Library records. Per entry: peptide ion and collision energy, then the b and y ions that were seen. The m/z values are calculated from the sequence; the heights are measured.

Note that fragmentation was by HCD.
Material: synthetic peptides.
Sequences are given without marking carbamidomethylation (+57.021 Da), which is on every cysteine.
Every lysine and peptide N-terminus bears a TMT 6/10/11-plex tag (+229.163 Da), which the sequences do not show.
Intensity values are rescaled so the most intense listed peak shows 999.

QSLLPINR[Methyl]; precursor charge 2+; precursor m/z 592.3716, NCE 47
189.1346[999] = y1
303.1775[80] = y2
358.2288[480] = b1
416.2616[30] = y3
445.2608[869] = b2
513.3143[200] = y4
558.3448[809] = b3
626.3984[60] = y5
671.4290[410] = b4
739.4825[20] = y6
768.4817[20] = b5
826.5145[30] = y7

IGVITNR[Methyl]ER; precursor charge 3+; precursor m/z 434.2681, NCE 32
175.1190[509] = y1
237.6428[40] = y3++
294.6642[50] = y4++
304.1616[130] = y2
343.2543[90] = b1
345.1881[60] = y5++
400.2757[390] = b2
401.7301[50] = y6++
479.7751[340] = y8++
499.3441[999] = b3
563.8427[430] = b8++
612.4282[260] = b4
689.3689[50] = y5
713.4759[50] = b5
802.4530[70] = y6

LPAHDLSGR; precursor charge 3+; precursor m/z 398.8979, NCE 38
175.1190[240] = y1
232.1404[60] = y2
319.1725[220] = y3
324.7052[90] = b4++
342.6748[170] = y6++
343.2543[889] = b1
378.1934[20] = y7++
382.2186[220] = b5++
426.7198[40] = y8++
432.2565[589] = y4
440.3070[290] = b2
511.3441[999] = b3
547.2834[619] = y5
684.3423[60] = y6
755.3795[30] = y7
852.4323[20] = y8

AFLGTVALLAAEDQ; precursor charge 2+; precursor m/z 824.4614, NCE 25
147.0764[440] = y1
262.1034[779] = y2
391.1460[220] = y3
462.1831[400] = y4
533.2202[380] = y5
561.3598[60] = b3
646.3043[180] = y6
719.4290[140] = b5
759.3883[60] = y7
818.4974[340] = b6
830.4254[40] = y8
889.5345[779] = b7
1002.6185[999] = b8
1115.7026[779] = b9
1186.7397[619] = b10
1257.7769[280] = b11
1386.8195[240] = b12
1501.8463[140] = b13